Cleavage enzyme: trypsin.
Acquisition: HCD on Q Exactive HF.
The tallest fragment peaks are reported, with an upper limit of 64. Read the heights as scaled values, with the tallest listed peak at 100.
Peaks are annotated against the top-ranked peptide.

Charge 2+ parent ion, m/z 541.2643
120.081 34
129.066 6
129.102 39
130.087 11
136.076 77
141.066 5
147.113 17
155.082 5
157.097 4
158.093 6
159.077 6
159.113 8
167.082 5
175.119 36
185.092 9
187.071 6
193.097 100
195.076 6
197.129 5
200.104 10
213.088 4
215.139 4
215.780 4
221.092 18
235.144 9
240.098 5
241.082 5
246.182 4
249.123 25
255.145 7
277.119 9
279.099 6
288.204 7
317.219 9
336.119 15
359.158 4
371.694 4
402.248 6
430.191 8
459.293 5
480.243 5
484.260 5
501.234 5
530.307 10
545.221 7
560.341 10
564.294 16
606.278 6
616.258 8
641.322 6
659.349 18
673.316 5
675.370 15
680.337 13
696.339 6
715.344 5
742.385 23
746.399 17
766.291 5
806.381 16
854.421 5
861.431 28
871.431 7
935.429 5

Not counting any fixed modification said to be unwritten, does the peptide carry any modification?
No, there is none to report.

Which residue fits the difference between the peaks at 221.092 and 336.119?
The residue mass of aspartate (D) is 115.027, which matches the gap of 115.027.

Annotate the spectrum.
- 147.113: y1+ +K
- 246.182: y2+ +V
- 317.219: y3+ +A
- 459.293: y5+ +AA
- 560.341: y6+ +T
- 675.370: y7+ +D
- 746.399: y8+ +A
- 861.431: y9+ +D
- 221.092: b2+ +GY
- 336.119: b3+ +D
- 129.102: y1-H2O+
- 130.087: y1-NH3+
- 193.097: a2+
- 159.077: int. DA-CO
- 187.071: int. DA
- 279.099: int. YD
- 359.158: int. ADTA
- 136.076: imm. Y

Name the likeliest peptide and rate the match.
GYDADTAAAVK
Assignment confidence: very strong, 99%
Probable co-eluting peptide: FEM(+15.99)EQNLR/2 at m/z 541.75, with y1+ 175.119, b2+ 277.119, y2+ 288.204, y3+ 402.248, y4+ 530.307, y5+ 659.349, y6+ 806.381, y7+ 935.429